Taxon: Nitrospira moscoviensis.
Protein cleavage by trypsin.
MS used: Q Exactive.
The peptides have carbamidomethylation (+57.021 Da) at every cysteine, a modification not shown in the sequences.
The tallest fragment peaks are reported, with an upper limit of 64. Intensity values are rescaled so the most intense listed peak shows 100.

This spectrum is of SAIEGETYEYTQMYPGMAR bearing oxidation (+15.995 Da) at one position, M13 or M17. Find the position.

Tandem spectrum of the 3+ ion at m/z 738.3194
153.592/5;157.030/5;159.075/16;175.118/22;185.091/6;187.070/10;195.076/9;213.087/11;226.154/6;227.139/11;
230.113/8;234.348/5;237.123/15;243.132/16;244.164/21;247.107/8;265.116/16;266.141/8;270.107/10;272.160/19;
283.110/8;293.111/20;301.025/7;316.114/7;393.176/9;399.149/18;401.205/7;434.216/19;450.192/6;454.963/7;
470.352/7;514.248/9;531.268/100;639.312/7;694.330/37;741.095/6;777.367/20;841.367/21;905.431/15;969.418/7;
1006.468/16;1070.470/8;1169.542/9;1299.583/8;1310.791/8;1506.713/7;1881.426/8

The modification lies on M13, hence SAIEGETYEYTQM[+15.9949]YPGMAR. The modification must be on M13, not on M17, to fit y4 at 434.216, y5 at 531.268 and y6 at 694.330.

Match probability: 99%
Ion assignments: y1 = 175.118, y4 = 434.216, y5 = 531.268, y5++ = 266.141, y6 = 694.330, y7 = 841.367, y8 = 969.418, y9 = 1070.470, b2 = 159.075, b3 = 272.160, b4 = 401.205, y7-CH4SO = 777.367, y8-CH4SO = 905.431, y9-CH4SO = 1006.468, y10-CH4SO = 1169.542, a3 = 244.164, int EG = 187.070, int TQ = 230.113, int TY-CO = 237.123, int IE = 243.132, int TY-H2O = 247.107, int TY = 265.116, int YE = 293.111, int EGE = 316.114, int YTQ = 393.176